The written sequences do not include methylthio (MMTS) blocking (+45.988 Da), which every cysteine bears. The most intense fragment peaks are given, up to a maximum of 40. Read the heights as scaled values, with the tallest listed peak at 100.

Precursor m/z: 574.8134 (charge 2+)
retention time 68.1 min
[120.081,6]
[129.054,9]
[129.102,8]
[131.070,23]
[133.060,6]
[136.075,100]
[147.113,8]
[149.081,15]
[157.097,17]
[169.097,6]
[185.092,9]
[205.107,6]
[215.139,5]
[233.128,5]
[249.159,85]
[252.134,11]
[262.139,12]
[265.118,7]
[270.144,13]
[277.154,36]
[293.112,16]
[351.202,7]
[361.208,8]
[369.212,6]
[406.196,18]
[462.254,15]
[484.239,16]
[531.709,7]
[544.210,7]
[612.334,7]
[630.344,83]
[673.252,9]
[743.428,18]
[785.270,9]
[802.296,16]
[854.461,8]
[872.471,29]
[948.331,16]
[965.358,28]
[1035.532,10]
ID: LYELPATVDK, 0.99
Modifications: none | Molecular formula: C53H85N11O17 | Theoretical neutral mass: 1147.6125 Da | Precursor mass error: -0.2 ppm | Matched intensity: 73% | Bonds covered: 8 of 9 | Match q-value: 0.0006 | Measured neutral mass: 1147.612 Da
Fragment assignments:
mz,ion
136.075,immonium Y
249.159,a2
630.344,y6
277.154,b2
872.471,y8
406.196,b3
743.428,y7
293.112,internal YE
484.239,internal PATVD
462.254,y4
270.144,internal PAT
262.139,y2
252.134,internal PAT-18
1035.532,y9
854.461,y8-18
361.208,y3
129.102,y1-18
147.113,y1
612.334,y6-18
265.118,internal YE-28
169.097,internal PA
369.212,internal PATV

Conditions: Sample origin: Marchantia polymorpha. Protease for the digest: trypsin. Instrument: Orbitrap Exploris 480, HCD.